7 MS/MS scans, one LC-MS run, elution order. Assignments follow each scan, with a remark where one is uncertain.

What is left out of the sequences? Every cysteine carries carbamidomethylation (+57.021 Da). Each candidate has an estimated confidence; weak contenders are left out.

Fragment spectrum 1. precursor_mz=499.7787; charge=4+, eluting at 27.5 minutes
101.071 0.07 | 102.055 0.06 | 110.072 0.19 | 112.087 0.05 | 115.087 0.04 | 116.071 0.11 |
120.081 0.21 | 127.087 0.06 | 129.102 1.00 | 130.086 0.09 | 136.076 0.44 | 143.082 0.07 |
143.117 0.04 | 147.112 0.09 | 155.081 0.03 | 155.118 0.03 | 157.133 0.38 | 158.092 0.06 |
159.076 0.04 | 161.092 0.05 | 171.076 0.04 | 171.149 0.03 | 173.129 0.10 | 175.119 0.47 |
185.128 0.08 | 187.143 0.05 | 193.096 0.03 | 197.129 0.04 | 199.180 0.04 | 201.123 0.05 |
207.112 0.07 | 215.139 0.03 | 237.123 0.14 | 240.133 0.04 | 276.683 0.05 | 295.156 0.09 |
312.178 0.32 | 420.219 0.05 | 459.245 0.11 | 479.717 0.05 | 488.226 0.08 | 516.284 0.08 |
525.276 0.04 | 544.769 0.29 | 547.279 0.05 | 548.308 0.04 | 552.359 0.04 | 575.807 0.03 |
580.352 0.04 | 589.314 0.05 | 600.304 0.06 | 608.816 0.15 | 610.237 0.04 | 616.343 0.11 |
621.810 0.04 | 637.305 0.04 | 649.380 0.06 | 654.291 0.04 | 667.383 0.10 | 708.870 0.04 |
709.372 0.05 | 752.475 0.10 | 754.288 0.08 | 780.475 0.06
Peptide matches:
#1 GPVRGISIKLQEEERER, 0.99
PTMs: none; Molecular formula: C84H146N28O28; Precursor mass error: -0.2 ppm; Cleavages seen: 8 of 16
Identified fragments:
* 101.071 = Q immonium
* 102.055 = E immonium
* 112.087 = R-NH3 immonium
* 127.087 = a2
* 155.081 = b2
* 158.092 = y1-NH3
* 175.119 = y1
* 295.156 = y4 2+
* 479.717 = y7-NH3 2+
* 488.226 = y7 2+
* 544.769 = y8 2+
* 552.359 = a6
* 580.352 = b6
* 600.304 = y9-NH3 2+
* 608.816 = y9 2+
* 649.380 = b7-H2O
* 667.383 = b7
* 708.870 = y11 2+
* 709.372 = y11 2+ iso1
* 752.475 = a8
* 780.475 = b8

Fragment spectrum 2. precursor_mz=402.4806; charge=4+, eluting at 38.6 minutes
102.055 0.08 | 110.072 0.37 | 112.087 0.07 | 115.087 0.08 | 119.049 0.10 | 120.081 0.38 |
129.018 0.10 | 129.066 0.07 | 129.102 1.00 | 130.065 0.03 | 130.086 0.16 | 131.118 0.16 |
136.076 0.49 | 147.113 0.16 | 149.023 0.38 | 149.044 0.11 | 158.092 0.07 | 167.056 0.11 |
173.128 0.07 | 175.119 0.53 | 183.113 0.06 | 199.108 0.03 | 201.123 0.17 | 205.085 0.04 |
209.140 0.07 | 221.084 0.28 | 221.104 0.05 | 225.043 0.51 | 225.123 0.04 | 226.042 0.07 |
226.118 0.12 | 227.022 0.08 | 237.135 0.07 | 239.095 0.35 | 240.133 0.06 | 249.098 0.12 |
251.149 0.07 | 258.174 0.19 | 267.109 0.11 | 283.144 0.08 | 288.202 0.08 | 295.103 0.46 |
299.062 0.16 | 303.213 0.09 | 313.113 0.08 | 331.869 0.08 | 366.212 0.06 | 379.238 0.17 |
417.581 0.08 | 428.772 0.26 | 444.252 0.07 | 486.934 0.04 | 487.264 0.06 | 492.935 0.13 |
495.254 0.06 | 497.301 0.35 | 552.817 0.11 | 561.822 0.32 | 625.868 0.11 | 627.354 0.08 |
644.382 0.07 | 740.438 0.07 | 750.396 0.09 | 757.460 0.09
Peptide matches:
#1 LQN[Deamidated]KEHVIEALRR, 0.70
#2 LQ[Deamidated]NKEHVIEALRR, 0.25
These differ only in where the modification sits.
Identified fragments (top candidate):
* 102.055 = E immonium
* 110.072 = H immonium
* 112.087 = R-NH3 immonium
* 158.092 = y1-NH3
* 175.119 = y1
* 225.123 = b2-NH3
* 258.174 = y4 2+
* 331.869 = y8 3+
* 379.238 = y6 2+
* 417.581 = y10 3+
* 428.772 = y7 2+
* 497.301 = y8 2+
* 552.817 = y9-H2O 2+
* 561.822 = y9 2+
* 625.868 = y10 2+
* 627.354 = y5-NH3
* 644.382 = y5
* 740.438 = y6-NH3
* 757.460 = y6

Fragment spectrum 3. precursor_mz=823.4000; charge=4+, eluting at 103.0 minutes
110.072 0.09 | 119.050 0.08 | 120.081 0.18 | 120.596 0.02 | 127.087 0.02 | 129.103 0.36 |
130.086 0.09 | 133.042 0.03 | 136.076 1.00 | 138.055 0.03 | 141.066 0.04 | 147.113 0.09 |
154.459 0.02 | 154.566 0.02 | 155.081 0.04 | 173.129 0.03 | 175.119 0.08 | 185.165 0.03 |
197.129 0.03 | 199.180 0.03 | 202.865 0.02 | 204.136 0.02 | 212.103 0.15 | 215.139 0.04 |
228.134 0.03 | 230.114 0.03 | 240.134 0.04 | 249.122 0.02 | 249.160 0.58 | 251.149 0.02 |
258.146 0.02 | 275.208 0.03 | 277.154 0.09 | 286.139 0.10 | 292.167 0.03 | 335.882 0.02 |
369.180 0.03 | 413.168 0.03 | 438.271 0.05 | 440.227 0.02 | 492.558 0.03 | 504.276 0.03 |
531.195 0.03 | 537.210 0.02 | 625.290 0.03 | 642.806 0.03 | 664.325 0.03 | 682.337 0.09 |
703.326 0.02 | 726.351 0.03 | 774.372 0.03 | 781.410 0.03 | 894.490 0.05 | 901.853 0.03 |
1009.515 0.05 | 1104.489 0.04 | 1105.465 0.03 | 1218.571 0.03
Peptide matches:
#1 YLDGLTAERTSQNSELNNM[Oxidation]QDLVEDYKK, 0.90
PTMs: oxidation on M19; Molecular formula: C138H220N38O53S; Precursor mass error: +9.1 ppm; Cleavages seen: 9 of 27
Identified fragments:
* 129.103 = y1-H2O
* 130.086 = y1-NH3
* 136.076 = Y immonium
* 147.113 = y1
* 197.129 = internal-LT-H2O
* 215.139 = internal-LT
* 228.134 = internal-LN
* 249.160 = a2
* 275.208 = y2
* 277.154 = b2
* 286.139 = internal-LDG
* 292.167 = internal-YK
* 438.271 = y3
* 642.806 = y10 2+
* 664.325 = y5-H2O
* 682.337 = y5
* 781.410 = y6
* 894.490 = y7
* 1009.515 = y8

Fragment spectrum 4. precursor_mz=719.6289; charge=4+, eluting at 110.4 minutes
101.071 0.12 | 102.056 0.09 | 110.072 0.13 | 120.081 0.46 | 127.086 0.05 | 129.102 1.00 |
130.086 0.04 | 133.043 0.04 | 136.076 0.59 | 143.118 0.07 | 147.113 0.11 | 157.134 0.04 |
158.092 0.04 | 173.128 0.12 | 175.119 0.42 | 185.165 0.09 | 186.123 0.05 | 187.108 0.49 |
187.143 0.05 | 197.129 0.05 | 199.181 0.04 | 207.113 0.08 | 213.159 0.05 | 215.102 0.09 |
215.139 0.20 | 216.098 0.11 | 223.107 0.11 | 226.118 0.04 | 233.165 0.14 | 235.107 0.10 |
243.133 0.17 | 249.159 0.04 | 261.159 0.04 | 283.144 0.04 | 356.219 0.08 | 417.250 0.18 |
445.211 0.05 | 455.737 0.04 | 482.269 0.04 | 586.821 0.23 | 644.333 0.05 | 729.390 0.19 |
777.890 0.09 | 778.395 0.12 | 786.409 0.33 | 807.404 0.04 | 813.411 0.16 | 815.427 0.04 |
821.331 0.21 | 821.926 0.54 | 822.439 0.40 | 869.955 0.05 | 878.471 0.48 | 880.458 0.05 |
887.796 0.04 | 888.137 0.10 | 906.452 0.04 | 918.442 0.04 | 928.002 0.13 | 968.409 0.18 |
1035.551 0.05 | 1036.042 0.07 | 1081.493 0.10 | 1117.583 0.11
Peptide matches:
#1 DVKDGKYSQVLANGLDNKLREDLER, 0.90
PTMs: none; Molecular formula: C122H203N37O43; Precursor mass error: +1.0 ppm; Cleavages seen: 11 of 24
Identified fragments:
* 101.071 = Q immonium
* 102.056 = E immonium
* 136.076 = Y immonium
* 158.092 = y1-NH3
* 175.119 = y1
* 185.165 = internal-VL-CO
* 186.123 = internal-GK
* 187.108 = a2
* 213.159 = internal-VL
* 215.102 = b2
* 215.139 = internal-LE-CO
* 216.098 = internal-SQ
* 243.133 = internal-LE
* 417.250 = y3
* 586.821 = y9 2+
* 644.333 = y10 2+
* 729.390 = y12 2+
* 777.890 = y13-NH3 2+
* 778.395 = y13-NH3 2+ iso1
* 786.409 = y13 2+
* 813.411 = y14-NH3 2+
* 821.926 = y14 2+
* 869.955 = y15-NH3 2+
* 878.471 = y15 2+
* 887.796 = y23 3+
* 888.137 = y23 3+ iso1
* 928.002 = y16 2+
* 1035.551 = y18 2+

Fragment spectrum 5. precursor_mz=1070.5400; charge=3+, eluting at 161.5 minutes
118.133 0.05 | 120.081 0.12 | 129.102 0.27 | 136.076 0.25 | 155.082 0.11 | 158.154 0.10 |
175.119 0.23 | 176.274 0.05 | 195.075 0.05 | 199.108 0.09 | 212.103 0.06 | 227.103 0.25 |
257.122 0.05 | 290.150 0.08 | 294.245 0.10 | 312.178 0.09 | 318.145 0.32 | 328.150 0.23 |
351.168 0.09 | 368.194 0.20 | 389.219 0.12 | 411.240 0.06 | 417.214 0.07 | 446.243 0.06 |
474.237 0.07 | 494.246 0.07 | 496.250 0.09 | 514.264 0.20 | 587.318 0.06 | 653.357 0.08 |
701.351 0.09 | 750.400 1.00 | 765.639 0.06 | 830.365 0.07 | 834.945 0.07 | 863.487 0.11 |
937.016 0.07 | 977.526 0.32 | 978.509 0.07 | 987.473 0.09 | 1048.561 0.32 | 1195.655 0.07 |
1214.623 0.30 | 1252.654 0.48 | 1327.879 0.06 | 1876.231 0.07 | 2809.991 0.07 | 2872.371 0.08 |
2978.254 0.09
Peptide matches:
#1 [Acetyl]-SKQQPTQFINPETPGYVGFANLPNQVHR, 0.99
PTMs: acetylation on the N-terminus; Molecular formula: C144H217N41O43; Precursor mass error: -2.2 ppm; Cleavages seen: 14 of 27
Identified fragments:
* 120.081 = F immonium
* 136.076 = Y immonium
* 155.082 = internal-PG
* 175.119 = y1
* 199.108 = internal-PT
* 212.103 = internal-NP
* 227.103 = internal-PE
* 312.178 = y2
* 318.145 = internal-PGY
* 328.150 = internal-PET
* 368.194 = b3-H2O
* 389.219 = internal-QFI
* 411.240 = y3
* 417.214 = internal-PGYV
* 446.243 = internal-FANL
* 474.237 = internal-PTQF
* 494.246 = b8 2+
* 496.250 = b4-H2O
* 514.264 = b4
* 587.318 = internal-PTQFI
* 653.357 = y5
* 750.400 = y6
* 834.945 = y15 2+
* 863.487 = y7
* 977.526 = y8
* 987.473 = b8
* 1048.561 = y9
* 1195.655 = y10
* 1214.623 = b10
* 1252.654 = y11

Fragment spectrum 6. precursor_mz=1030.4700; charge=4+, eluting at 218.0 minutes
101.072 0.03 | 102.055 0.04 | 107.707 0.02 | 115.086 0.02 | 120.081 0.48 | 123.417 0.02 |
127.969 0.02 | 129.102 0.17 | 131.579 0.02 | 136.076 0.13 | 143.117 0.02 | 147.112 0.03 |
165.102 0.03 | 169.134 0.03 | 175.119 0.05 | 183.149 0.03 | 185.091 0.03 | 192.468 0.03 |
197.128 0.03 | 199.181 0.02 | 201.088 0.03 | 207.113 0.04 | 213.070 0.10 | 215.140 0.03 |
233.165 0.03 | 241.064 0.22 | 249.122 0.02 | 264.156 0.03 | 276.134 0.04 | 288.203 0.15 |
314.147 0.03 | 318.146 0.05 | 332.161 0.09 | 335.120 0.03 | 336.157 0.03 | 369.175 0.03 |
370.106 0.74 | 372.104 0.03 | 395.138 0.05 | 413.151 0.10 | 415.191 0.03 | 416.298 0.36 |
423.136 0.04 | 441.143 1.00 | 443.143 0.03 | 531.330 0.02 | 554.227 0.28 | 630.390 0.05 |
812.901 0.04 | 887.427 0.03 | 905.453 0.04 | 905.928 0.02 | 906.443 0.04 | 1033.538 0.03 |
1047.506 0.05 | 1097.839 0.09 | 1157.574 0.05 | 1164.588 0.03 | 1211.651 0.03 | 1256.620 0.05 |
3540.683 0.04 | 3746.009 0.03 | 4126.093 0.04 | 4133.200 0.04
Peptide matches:
#1 CPEALFQPSFLGMESCGIHETTFNSIMKCDVDIRK picked at isotope +1, 0.30
#2 CPEALFQ[Deamidated]PSFLGMESCGIHETTFNSIMKCDVDIRK, 0.25
#3 another sequence or form, 0.45
The extra dalton could be deamidation or an isotope peak.
Identified fragments (top candidate):
* 101.072 = Q immonium
* 102.055 = E immonium
* 120.081 = F immonium
* 129.102 = y1-H2O
* 147.112 = y1
* 314.147 = internal-PSF-H2O
* 332.161 = internal-PSF
* 416.298 = y3
* 531.330 = y4
* 630.390 = y5
* 887.427 = y7-H2O
* 905.453 = y7
* 905.928 = y15-NH3 2+
* 1033.538 = y8
* 1047.506 = y17 2+
* 1164.588 = y9

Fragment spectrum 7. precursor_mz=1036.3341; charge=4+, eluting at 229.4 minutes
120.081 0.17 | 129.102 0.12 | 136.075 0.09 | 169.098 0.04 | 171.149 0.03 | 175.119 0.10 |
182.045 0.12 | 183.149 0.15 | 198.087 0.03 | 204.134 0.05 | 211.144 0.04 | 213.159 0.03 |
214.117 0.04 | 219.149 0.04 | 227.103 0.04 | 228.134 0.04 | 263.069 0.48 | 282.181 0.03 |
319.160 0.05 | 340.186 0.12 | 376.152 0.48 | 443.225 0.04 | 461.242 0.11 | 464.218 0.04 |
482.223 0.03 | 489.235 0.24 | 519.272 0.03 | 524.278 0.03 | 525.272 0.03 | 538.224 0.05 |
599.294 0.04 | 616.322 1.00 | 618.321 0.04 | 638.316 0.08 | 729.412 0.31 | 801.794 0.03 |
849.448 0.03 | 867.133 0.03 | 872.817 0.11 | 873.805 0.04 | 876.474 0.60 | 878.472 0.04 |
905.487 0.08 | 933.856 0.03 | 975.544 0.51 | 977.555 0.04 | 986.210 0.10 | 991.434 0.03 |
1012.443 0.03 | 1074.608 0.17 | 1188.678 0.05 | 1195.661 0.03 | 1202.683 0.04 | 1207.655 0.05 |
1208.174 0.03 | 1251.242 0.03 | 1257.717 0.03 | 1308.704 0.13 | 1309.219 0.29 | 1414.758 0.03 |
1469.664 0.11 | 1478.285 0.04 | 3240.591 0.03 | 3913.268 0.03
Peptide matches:
#1 AGVNTVTTLVENKKAQLVVIAHDVDPIELVVFLPALCR, 0.90
PTMs: only the fixed ones; Molecular formula: C187H313N49O54S; Precursor mass error: +2.4 ppm; Cleavages seen: 10 of 37
Identified fragments:
* 120.081 = F immonium
* 169.098 = internal-PA
* 175.119 = y1
* 183.149 = internal-PI-CO
* 211.144 = internal-PI
* 213.159 = internal-LV
* 214.117 = internal-VN
* 228.134 = b3
* 282.181 = internal-LPA
* 340.186 = internal-PIE
* 443.225 = b5
* 519.272 = y4
* 524.278 = b6-H2O
* 525.272 = b6-NH3
* 599.294 = y5-NH3
* 616.322 = y5
* 729.412 = y6
* 872.817 = b25 3+
* 876.474 = y7
* 975.544 = y8
* 1074.608 = y9

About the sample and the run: The sample was prepared from Homo sapiens. Proteome profiling of primary human endothelial cells and fibroblasts activated with interleukin 1-beta, fractionated into secreted, cytoplasmic and nuclear proteins and quantified label-free. This dataset holds the nuclear protein fraction of untreated (control) normal human dermal fibroblasts. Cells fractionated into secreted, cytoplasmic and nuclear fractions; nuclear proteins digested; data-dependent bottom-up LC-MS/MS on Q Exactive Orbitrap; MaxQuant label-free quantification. Conditions of this sample: material: primary fibroblasts; treatment: untreated control; extract: nuclear protein fraction; method: LC-MS/MS Q Exactive, data-dependent, label-free. The digestion used trypsin. How were the ions fragmented? By HCD.